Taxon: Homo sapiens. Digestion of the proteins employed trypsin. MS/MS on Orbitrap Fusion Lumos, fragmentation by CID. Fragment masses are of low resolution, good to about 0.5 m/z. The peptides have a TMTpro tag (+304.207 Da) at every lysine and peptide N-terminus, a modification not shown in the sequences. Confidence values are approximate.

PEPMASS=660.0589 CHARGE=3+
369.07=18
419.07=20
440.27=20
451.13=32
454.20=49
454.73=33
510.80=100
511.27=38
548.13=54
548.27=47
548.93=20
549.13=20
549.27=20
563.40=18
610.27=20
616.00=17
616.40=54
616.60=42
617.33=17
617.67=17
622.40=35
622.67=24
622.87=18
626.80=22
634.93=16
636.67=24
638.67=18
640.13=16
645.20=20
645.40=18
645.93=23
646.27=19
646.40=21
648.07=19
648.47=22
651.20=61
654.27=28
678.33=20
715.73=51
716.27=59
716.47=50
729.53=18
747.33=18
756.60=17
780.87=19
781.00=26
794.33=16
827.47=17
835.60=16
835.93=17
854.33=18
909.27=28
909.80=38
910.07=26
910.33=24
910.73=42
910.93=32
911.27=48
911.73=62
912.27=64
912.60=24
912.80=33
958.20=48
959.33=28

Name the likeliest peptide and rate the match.
* KGLLPTPDEFPR	good

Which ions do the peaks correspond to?
419.07 is y3; 548.13 is y4; 958.20 is y8; 794.33 is b2; 454.20 is b3^2; 510.80 is b4^2; 716.27 is b8^2; 645.20 is y5-H2O; 654.27 is precursor-H2O^3; 959.33 is y8 isotope

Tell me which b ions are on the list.
b2, b3, b4 and b8.

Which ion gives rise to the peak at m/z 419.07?
m/z: 419.07 | Ion: y3 | Description: the last 3 residues (FPR), charge 1+

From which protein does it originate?
pre-mRNA 3' end processing protein WDR33 (WDR33, Q9C0J8), residues 1161 to 1172.